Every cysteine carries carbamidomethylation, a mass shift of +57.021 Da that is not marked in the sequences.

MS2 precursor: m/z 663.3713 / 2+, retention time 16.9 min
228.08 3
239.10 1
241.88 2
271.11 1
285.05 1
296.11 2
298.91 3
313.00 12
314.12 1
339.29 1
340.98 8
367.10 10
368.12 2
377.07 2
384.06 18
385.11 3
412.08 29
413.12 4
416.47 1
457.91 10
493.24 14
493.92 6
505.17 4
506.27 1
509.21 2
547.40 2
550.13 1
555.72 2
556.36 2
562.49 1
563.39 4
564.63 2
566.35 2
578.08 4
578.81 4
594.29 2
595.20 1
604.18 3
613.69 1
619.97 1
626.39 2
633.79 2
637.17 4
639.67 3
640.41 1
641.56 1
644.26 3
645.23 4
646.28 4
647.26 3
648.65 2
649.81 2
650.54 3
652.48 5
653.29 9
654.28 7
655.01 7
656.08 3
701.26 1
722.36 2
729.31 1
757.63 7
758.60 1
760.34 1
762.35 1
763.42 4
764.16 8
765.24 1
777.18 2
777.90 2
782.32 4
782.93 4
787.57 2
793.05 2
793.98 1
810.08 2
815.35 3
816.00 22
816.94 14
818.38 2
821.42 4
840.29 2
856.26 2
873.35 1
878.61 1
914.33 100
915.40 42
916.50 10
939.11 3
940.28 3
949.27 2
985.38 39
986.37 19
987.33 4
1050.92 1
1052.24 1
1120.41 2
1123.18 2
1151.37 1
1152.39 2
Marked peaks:
  914.33 y9
  915.40 y9 isotope
  985.38 y10
  412.08 b5
  986.37 y10 isotope
  384.06 a5
  493.24 y10^2
  313.00 a4
  457.91 y9^2
  340.98 b4
  505.17 y4
  821.42 b10
  413.12 b5 isotope
  644.26 y6-17
  604.18 y5
  722.36 b9
  377.07 y3
  506.27 y4 isotope
Proposed peptide: VAGIAPGVGVQMAR
Conf.: 0.99
Mods: none | Precursor error: -0.4 ppm | Intensity explained: 55% | Bonds covered: 5 of 13

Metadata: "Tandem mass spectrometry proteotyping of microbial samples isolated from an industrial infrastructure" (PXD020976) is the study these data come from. Digested with trypsin. Acquisition instrument: LTQ Orbitrap. MS2 resolution: low (0.5 m/z tolerance).